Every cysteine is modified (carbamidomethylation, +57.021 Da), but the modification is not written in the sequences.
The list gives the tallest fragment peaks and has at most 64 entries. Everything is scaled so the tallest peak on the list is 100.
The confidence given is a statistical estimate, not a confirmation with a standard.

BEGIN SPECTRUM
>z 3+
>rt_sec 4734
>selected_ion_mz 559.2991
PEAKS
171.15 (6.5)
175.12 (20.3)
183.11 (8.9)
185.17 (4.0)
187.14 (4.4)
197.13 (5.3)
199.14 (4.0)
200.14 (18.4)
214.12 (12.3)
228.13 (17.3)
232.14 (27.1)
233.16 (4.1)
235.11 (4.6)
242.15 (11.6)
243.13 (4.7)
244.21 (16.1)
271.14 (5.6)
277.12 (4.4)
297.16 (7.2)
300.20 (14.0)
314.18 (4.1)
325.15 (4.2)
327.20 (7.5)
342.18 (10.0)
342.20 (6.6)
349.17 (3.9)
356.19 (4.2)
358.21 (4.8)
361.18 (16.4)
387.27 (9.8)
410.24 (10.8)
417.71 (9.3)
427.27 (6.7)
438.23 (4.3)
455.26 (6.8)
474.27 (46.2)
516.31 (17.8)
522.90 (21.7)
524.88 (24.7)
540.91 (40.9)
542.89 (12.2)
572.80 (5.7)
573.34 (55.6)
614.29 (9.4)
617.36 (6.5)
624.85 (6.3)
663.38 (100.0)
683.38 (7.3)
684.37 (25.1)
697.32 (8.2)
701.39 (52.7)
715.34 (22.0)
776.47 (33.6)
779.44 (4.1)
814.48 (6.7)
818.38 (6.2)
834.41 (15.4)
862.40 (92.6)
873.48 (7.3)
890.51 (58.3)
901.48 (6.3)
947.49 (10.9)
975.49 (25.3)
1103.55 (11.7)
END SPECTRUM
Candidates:
1. N(+0.98)GLRGDTFIQVLEGR	0.95
Molecular formula: C72H118N22O24
Precursor error: +3.9 ppm
Share of listed intensity explained: 49%
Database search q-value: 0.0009
From protein: (2r)-phospho-3-sulfolactate synthase, putative (EHI_026480, C4M5W1)
Organism: Entamoeba histolytica
Order not shown by the fragments: N1-D6
What each peak is:
175.12 → y1
200.14 → internal QV-28
228.13 → internal QV
232.14 → y2
242.15 → internal IQ
243.13 → internal LE
342.20 → y6-18(2+)
349.17 → b7-18(2+)
361.18 → y3
474.27 → y4
573.34 → y5
614.29 → b6
683.38 → y6-18
684.37 → y6-17
697.32 → b7-18
701.39 → y6
715.34 → b7
814.48 → y7
834.41 → a8
862.40 → b8
947.49 → a9
975.49 → b9
1103.55 → b10

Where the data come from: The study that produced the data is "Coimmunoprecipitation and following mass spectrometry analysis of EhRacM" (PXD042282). The sample was sourced from Entamoeba histolytica HM-1:IMSS. Sample details: strain: HM-1:IMSS; material: trophozoites; genotype: HA-EhRacM overexpression; treatment: DSP crosslinking; medium: BIS medium; extract: anti-HA co-immunoprecipitation eluate. enzyme=trypsin. The measurements were made on Orbitrap Fusion Lumos.